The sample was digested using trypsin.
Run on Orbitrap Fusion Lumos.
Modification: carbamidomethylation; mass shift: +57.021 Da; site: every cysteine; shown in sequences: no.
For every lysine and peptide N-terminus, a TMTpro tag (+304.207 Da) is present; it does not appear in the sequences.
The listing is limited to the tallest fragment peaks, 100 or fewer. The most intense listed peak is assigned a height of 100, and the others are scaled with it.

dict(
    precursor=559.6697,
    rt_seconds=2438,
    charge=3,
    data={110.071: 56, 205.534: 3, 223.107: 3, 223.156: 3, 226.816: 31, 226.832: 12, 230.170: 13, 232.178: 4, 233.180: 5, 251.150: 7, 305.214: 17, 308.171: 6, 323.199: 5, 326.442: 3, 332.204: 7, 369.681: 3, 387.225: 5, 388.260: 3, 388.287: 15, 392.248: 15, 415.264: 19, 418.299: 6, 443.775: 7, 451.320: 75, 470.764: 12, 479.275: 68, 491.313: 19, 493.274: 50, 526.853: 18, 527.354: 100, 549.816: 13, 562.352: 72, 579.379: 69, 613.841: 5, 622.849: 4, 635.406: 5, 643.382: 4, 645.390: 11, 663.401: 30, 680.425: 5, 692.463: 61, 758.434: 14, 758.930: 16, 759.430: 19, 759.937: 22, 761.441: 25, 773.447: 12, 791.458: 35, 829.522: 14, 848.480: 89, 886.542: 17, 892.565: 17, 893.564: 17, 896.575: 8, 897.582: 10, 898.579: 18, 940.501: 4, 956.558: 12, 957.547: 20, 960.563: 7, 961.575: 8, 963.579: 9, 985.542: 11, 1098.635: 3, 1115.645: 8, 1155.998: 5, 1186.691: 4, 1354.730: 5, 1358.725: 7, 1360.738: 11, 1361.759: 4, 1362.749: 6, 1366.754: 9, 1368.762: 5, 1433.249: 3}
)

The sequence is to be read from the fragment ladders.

Charge 3+ and m/z 559.6697 put the neutral mass of the precursor at 1675.987 Da.

The y ladder begins at 19.018 (water plus a proton) and is read from the C-terminus:
y1 451.320: +432.302 = K(+304.21)
y2 579.379: +128.059 = Q
y3 692.463: +113.084 = L/I
y4 829.522: +137.059 = H
y5 886.542: +57.020 = G
y7 1115.645: +229.103 = maybe Q + T; order not shown
y8 1186.691: +71.046 = A
Mass difference, last y ion to MH+: 490.30 = maybe W, or S + V, after taking off the terminal +304.21; order not shown

b ladder, read from the N-terminal end, beginning with a proton (1.007):
b1 392.248: +391.241 = S with the terminal +304.21
b2 491.313: +99.065 = V
b3 562.352: +71.039 = A
b4 663.401: +101.049 = T
b5 791.458: +128.057 = Q
b6 848.480: +57.022 = G
b7 985.542: +137.062 = H
b8 1098.635: +113.093 = L/I
Step from the final b ion to the whole peptide (MH+ - H2O): 560.35 = maybe K(+304.21) + Q; order not shown

So the match is SVATQGHLQK, and its mass works out to 1675.987 Da. The mass differences alone cannot distinguish L from I.

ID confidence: 0.99
Annotation: 110.07 [Imm-H] | 223.16 [internal HL-CO] | 251.15 [internal HL] | 305.21 [cleaved tag] | 308.17 [internal GHL] | 392.25 [b1] | 415.26 [y4²⁺] | 443.78 [y5²⁺] | 451.32 [y1] | 491.31 [b2] | 493.27 [b7²⁺] | 549.82 [b8²⁺] | 562.35 [b3] | 579.38 [y2] | 613.84 [b9²⁺] | 635.41 [a4] | 643.38 [y9²⁺] | 645.39 [b4-H2O] | 663.40 [b4] | 692.46 [y3] | 773.45 [b5-H2O] | 791.46 [b5] | 829.52 [y4] | 848.48 [b6] | 886.54 [y5] | 957.55 [a7] | 985.54 [b7] | 1098.64 [b8] | 1115.65 [y7] | 1186.69 [y8]